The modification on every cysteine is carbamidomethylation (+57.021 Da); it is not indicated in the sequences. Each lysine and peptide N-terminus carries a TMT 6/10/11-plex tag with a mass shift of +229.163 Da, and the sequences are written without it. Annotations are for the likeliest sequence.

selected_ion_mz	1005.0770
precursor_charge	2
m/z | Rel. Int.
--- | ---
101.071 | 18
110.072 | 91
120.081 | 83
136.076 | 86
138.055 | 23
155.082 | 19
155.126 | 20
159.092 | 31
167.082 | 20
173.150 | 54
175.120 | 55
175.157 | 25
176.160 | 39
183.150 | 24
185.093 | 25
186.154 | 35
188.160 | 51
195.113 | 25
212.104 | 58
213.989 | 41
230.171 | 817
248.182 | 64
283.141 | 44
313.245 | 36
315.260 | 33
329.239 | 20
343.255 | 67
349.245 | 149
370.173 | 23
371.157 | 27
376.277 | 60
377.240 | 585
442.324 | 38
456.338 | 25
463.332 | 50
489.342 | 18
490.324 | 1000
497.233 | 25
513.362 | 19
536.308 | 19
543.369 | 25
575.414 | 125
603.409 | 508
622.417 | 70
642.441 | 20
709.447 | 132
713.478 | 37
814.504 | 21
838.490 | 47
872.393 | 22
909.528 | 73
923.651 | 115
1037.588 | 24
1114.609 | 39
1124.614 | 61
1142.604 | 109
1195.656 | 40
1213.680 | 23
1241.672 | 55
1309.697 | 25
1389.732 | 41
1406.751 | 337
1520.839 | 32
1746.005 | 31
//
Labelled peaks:
622.417	y3 +KVF
709.447	y4 +S
838.490	y5 +E
909.528	y6 +A
1037.588	y7 +Q
1124.614	y8 +S
1195.656	y9 +A
1309.697	y10 +N
1406.751	y11 +P
377.240	b1 +F
490.324	b2 +L
603.409	b3 +I
814.504	b5 +PN
1389.732	y11-NH3
349.245	a1
575.414	a3
212.104	int(PN)
283.141	int(PNA)
370.173	int(PNAS)
101.071	imm. Q
120.081	imm. F
230.171	cleaved tag
Call: FLIPNASQAESKVF [almost certain, 99%]
Mods: only the fixed ones | Molecular formula: C88[13C]8H151N19[15N]2O25 | Matched intensity: 72% | Backbone bonds with an ion: 11 of 13 | Organism: Homo sapiens | Termini: one end was not made by the enzyme

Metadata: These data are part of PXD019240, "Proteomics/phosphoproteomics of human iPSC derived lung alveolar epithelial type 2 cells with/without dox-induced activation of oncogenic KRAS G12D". Sample: Homo sapiens. Recorded for this sample: strain: iPSC line with NKX2-1 GFP and SFTPC tdTomato reporters; material: iPSC-derived alveolar epithelial type 2 cells; genotype: doxycycline-inducible KRAS G12D in AAVS1; extract: whole proteome; tmt mix: doxycycline vs vehicle. Protease used: trypsin. Instrument used: Q Exactive HF-X. Fragment m/z values are singly charged equivalents where a charge could be assigned, and as recorded otherwise.